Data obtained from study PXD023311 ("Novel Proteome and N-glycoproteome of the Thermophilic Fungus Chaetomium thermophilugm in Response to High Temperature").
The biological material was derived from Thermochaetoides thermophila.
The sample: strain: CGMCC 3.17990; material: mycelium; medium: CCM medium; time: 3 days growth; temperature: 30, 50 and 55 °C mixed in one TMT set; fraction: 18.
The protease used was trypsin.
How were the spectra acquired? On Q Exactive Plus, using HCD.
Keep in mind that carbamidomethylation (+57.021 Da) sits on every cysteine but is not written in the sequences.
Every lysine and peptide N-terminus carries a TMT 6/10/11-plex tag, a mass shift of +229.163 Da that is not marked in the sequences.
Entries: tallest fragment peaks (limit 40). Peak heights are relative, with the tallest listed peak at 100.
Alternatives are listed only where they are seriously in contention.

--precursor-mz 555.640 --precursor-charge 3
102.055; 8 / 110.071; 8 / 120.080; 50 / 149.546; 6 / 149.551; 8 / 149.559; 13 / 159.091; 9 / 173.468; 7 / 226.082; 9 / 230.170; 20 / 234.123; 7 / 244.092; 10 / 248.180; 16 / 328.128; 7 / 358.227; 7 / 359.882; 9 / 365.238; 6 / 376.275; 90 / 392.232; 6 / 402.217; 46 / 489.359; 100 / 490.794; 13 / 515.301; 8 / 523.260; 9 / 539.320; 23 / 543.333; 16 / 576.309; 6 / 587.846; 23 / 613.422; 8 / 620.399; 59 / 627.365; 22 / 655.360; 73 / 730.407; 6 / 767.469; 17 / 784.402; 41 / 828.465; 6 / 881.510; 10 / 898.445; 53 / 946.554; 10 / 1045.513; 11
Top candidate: GDPGVENFMIK [99%]
PTMs: only the fixed ones
Molecular formula: C69[13C]8H123N15[15N]2O21S
Monoisotopic mass: 1663.9009 Da
Bond coverage: 7 of 10
Protein match: Uncharacterized protein (CTHT_0019780, G0S360)
Measured neutral mass: 1663.898 Da
Order taken from the database: G1-D2, P3-V5
Fragment ions:
102.055; 8 "immonium E" / 110.071; 8 "n/a" / 120.080; 50 "immonium F" / 149.546; 6 "n/a" / 149.551; 8 "n/a" / 149.559; 13 "n/a" / 159.091; 9 "n/a" / 173.468; 7 "n/a" / 226.082; 9 "internal-EN-H2O" / 230.170; 20 "tag ion" / 234.123; 7 "n/a" / 244.092; 10 "internal-EN" / 248.180; 16 "n/a" / 328.128; 7 "n/a" / 358.227; 7 "n/a" / 359.882; 9 "n/a" / 365.238; 6 "n/a" / 376.275; 90 "y1" / 392.232; 6 "n/a" / 402.217; 46 "b2" / 489.359; 100 "y2" / 490.794; 13 "n/a" / 515.301; 8 "n/a" / 523.260; 9 "n/a" / 539.320; 23 "n/a" / 543.333; 16 "n/a" / 576.309; 6 "n/a" / 587.846; 23 "n/a" / 613.422; 8 "n/a" / 620.399; 59 "y3" / 627.365; 22 "a5" / 655.360; 73 "b5" / 730.407; 6 "n/a" / 767.469; 17 "y4" / 784.402; 41 "b6" / 828.465; 6 "n/a" / 881.510; 10 "y5" / 898.445; 53 "b7" / 946.554; 10 "n/a" / 1045.513; 11 "b8"